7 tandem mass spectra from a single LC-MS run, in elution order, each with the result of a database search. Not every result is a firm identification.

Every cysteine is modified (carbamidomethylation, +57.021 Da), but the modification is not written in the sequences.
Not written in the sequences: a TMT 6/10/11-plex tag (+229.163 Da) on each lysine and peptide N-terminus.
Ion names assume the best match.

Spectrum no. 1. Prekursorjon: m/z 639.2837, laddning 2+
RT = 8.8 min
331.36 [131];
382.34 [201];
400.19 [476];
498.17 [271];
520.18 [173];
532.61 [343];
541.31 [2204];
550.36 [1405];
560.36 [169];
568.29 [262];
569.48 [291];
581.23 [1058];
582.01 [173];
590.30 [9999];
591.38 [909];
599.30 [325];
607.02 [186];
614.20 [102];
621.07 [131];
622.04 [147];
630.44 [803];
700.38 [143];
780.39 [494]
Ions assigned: 590.30 -> p-H3PO4++, 630.44 -> p-H2O++
ID: TS(ph)PGQRS(ph)R
Confidence: 0.80
Other possibilities: T(ph)S(ph)PGQRSR [0.10]
The fragments leave the site open.

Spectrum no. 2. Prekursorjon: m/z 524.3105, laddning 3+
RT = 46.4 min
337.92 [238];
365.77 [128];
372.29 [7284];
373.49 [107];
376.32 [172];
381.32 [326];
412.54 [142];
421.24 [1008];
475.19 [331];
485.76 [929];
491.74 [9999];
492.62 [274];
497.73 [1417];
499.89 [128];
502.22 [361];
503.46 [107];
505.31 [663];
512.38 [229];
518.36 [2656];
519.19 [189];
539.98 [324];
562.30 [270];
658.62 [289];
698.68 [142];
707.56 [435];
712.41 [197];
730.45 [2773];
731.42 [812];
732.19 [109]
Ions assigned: 475.19 -> y2, 562.30 -> y3, 730.45 -> y5, 337.92 -> b2++, 505.31 -> b5++, 372.29 -> b3-H3PO4++, 421.24 -> b3++ or b4-H3PO4++, 491.74 -> p-H3PO4+++, 518.36 -> p-H2O+++, 731.42 -> y5 M+1
ID: SKS(ph)PASVK
Confidence: 0.95

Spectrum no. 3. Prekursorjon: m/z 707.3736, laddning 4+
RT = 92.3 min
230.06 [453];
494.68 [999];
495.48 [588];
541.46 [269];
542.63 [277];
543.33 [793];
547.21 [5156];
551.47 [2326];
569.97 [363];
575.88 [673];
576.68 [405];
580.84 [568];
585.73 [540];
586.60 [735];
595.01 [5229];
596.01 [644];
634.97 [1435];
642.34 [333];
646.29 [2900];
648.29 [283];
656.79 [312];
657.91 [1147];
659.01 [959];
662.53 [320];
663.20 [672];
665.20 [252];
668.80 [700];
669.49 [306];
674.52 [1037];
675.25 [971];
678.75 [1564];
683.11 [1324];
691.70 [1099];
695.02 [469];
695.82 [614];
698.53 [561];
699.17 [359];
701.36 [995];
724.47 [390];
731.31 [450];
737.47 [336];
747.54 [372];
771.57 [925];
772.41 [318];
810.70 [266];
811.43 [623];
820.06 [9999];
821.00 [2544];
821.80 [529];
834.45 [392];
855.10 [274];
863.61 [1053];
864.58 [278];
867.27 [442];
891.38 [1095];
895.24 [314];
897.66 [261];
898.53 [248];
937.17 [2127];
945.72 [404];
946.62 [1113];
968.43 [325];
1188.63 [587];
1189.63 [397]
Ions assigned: 678.75 -> y8++, 771.57 -> y10++, 820.06 -> y11++, 863.61 -> y12++, 968.43 -> y14++, 547.21 -> b3, 646.29 -> b4, 747.54 -> b5, 834.45 -> b6, 891.38 -> b7, 494.68 -> b8++, 551.47 -> b9++, 1188.63 -> b10, 595.01 -> b10++, 657.91 -> y9-H3PO4++, 683.11 -> p-H3PO4++++, 1189.63 -> b10 M+1
ID: TESVTSGPLSPEGSPSKS(ph)PSK
Confidence: 0.55
Other possibilities: TESVTSGPLSPEGSPSKSPS(ph)K [0.35]; TESVTSGPLSPEGSPS(ph)KSPSK [0.05]
The fragments leave the site open.

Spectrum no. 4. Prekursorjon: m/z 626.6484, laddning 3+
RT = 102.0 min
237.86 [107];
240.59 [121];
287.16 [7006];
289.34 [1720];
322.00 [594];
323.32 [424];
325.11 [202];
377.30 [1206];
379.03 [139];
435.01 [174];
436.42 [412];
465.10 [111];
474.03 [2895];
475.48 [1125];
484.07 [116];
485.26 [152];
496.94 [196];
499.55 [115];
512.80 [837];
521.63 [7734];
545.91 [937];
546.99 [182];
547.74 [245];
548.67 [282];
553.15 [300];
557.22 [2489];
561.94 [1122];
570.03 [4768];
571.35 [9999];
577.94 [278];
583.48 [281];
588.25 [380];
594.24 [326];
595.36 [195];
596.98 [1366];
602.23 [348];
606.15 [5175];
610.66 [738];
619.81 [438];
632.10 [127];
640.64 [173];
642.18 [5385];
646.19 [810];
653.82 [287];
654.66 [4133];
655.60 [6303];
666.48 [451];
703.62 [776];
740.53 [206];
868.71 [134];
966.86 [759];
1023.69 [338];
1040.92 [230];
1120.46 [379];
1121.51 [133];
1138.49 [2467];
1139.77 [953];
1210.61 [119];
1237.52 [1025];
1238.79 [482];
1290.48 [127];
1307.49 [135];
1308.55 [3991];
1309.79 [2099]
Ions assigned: 521.63 -> y9++, 1139.77 -> y10, 606.15 -> y11++, 654.66 -> y12++, 571.35 -> b3, 377.30 -> y7-H2O++, 512.80 -> y9-H2O++, 596.98 -> y11-H2O++, 653.82 -> b11-H3PO4++, 646.19 -> b10++ or y12-NH3++
ID: S(ph)SSPAPDRPSLEGLR
Confidence: 0.35
Other possibilities: SSS(ph)PAPDRPSLEGLR [0.30]; SS(ph)SPAPDRPSLEGLR [0.20]
The fragments leave the site open.

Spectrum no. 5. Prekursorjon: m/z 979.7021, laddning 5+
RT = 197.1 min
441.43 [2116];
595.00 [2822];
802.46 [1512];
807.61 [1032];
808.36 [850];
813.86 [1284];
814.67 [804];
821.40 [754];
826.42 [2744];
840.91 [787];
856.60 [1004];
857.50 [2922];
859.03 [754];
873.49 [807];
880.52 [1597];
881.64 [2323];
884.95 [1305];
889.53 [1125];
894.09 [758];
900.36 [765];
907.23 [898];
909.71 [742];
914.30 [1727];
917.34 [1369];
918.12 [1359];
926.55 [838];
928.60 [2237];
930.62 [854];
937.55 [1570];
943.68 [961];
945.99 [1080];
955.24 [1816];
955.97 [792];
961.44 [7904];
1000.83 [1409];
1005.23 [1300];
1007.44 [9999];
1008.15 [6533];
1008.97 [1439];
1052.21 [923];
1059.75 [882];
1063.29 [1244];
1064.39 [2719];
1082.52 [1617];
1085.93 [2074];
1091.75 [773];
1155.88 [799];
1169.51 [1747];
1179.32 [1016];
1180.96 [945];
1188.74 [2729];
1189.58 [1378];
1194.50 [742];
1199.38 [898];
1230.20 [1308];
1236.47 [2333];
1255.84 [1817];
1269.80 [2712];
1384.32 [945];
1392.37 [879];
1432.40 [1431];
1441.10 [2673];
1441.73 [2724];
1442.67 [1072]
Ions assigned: 881.64 -> y5, 441.43 -> y5++, 1091.75 -> y7, 1188.74 -> y8, 595.00 -> y8++, 930.62 -> y15++, 1007.44 -> y17++, 1064.39 -> y18++, 1179.32 -> y20++, 1155.88 -> b6, 807.61 -> b10++, 900.36 -> b12++, 1269.80 -> b19++, 1392.37 -> b22-H3PO4++, 1432.40 -> b22-H2O++, 1441.10 -> b22++ or b23-H3PO4++, 1189.58 -> y8 M+1
ID: SQQQKPEEEAVSSSQS(ph)PTATEIPGPLGSGLM(ox)PPLPFFNK
Confidence: 0.55
Other possibilities: SQQQKPEEEAVSSS(ph)QSPTATEIPGPLGSGLM(ox)PPLPFFNK [0.15]; SQQQKPEEEAVSS(ph)SQSPTATEIPGPLGSGLM(ox)PPLPFFNK [0.10]
The fragments leave the site open.

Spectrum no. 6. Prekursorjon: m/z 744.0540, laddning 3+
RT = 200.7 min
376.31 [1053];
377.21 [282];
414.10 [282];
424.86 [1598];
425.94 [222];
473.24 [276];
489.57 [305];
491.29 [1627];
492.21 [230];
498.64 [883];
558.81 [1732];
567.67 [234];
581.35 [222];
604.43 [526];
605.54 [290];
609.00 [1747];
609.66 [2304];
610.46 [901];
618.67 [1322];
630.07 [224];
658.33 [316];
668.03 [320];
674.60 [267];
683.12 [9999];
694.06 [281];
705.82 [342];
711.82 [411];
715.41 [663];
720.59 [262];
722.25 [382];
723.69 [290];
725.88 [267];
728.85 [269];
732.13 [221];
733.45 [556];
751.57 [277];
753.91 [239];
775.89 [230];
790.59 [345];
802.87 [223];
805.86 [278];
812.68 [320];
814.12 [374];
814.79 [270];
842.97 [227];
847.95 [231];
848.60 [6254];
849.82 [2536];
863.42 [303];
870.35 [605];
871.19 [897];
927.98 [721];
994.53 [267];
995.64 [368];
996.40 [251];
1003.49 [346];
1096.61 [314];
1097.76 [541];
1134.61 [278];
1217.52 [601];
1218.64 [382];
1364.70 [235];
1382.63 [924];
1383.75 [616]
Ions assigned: 376.31 -> y1, 491.29 -> y2, 604.43 -> y3, 751.57 -> y4, 848.60 -> y5, 424.86 -> y5++, 995.64 -> y6, 498.64 -> y6++, 1096.61 -> y7, 1134.61 -> b8, 618.67 -> b9++, 1382.63 -> b10, 927.98 -> b14++, 733.45 -> y4-H2O, 1003.49 -> b7-H2O, 558.81 -> b8-H2O++, 1364.70 -> b10-H2O, 683.12 -> b10-H2O++ or y10-NH3++, 377.21 -> y1 M+1, 492.21 -> y2 M+1, 1383.75 -> b10 M+1
ID: S(ph)PEPEATLTFPFLDK
Confidence: 0.75
Other possibilities: SPEPEAT(ph)LTFPFLDK [0.25]
The fragments leave the site open.

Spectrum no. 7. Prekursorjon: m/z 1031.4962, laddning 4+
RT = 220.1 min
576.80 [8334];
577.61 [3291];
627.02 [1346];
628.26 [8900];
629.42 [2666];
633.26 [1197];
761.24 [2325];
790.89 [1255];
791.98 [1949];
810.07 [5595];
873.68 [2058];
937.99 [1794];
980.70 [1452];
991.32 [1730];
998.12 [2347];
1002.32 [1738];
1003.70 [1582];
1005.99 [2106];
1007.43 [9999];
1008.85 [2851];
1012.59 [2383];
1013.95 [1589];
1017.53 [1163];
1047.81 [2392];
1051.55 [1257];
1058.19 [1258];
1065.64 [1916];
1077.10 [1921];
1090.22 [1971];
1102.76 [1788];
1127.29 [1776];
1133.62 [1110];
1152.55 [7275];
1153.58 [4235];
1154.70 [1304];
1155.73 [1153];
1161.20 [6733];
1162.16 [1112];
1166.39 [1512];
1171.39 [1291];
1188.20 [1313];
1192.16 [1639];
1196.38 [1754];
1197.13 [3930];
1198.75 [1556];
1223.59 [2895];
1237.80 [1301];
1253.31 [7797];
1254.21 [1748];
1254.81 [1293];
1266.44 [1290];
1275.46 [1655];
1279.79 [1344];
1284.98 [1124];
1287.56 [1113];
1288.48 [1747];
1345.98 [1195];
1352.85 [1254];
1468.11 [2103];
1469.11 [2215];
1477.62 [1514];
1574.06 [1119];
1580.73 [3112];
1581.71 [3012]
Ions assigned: 628.26 -> y6, 1152.55 -> y11, 576.80 -> y11++, 810.07 -> y15++, 1065.64 -> b7, 1580.73 -> b12, 1161.20 -> b19++, 1253.31 -> b21++, 1279.79 -> y25-H3PO4++, 1287.56 -> b22-H3PO4++, 1007.43 -> p-H3PO4++++, 629.42 -> y6 M+1, 1153.58 -> y11 M+1, 1581.71 -> b12 M+1
ID: TLYEEAEEASDISQQVANLAIS(ph)PTTPGPSWPGDALR
Confidence: 0.65
Other possibilities: TLYEEAEEASDISQQVANLAISPTT(ph)PGPSWPGDALR [0.15]
The fragments leave the site open.

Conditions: This one is from Mus musculus. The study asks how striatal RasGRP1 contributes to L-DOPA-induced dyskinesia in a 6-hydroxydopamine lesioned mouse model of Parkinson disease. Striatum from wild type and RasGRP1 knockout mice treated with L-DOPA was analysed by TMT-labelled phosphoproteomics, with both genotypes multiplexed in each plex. Striatum lysed in RIPA, acetone precipitated, reduced/alkylated, trypsin digested, TMT labelled and pooled; phosphopeptides enriched with Fe-NTA; nanoLC on PepMap C18 (240 min gradient), Orbitrap Fusion SPS-MS3. The sample: material: striatum; treatment: L-DOPA; extract: phosphopeptide enrichment (Fe-NTA). Digestion protease: trypsin. The mass spectrometer used was Orbitrap Fusion, with CID as the fragmentation method. Fragments were measured at unit resolution, so match them within 0.5 m/z.